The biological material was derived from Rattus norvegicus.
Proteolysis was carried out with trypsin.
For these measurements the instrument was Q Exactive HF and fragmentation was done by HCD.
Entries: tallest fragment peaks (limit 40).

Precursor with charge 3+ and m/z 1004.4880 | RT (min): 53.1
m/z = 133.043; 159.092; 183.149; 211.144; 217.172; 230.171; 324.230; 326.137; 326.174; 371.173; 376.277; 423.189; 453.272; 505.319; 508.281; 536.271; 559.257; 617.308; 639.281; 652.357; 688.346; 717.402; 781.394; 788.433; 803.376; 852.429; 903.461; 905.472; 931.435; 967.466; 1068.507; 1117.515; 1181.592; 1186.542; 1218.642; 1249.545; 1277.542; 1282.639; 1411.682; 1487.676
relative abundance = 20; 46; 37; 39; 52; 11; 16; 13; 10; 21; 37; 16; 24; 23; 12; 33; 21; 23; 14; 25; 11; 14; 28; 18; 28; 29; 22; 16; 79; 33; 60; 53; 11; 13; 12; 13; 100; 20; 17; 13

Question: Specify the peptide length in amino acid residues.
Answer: 22 residues.

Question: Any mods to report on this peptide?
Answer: Yes. Modification entry: a TMT 6/10/11-plex tag on the N-terminus, carbamidomethylation on C9, oxidation on M20 and a TMT 6/10/11-plex tag on K22.

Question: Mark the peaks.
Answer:
| m/z | ion |
|---|---|
| 376.28 | y1 |
| 505.32 | y2 |
| 652.36 | y3 |
| 781.39 | y4 |
| 852.43 | y5 |
| 967.47 | y6 |
| 1068.51 | y7 |
| 1181.59 | y8 |
| 1282.64 | y9 |
| 1411.68 | y10 |
| 617.31 | b4 |
| 688.35 | b5 |
| 803.38 | b6 |
| 931.44 | b7 |
| 1117.52 | b8 |
| 1277.54 | b9 |
| 1487.68 | b11 |
| 717.40 | y4-CH4SO |
| 788.43 | y5-CH4SO |
| 903.46 | y6-CH4SO |
| 1218.64 | y9-CH4SO |
| 1249.55 | a9 |
| 183.15 | PL-CO internal |
| 211.14 | PL internal |
| 324.23 | PLL internal |
| 371.17 | C[Carbamidomethyl]PL internal |
| 453.27 | PLLE internal |
| 133.04 | Imm-C(cam) |
| 159.09 | Imm-W |
| 230.17 | intact tag |

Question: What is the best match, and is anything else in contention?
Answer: [TMT6plex]-NTGDADQWC[Carbamidomethyl]PLLETLTDAEM[Oxidation]EK[TMT6plex] (high)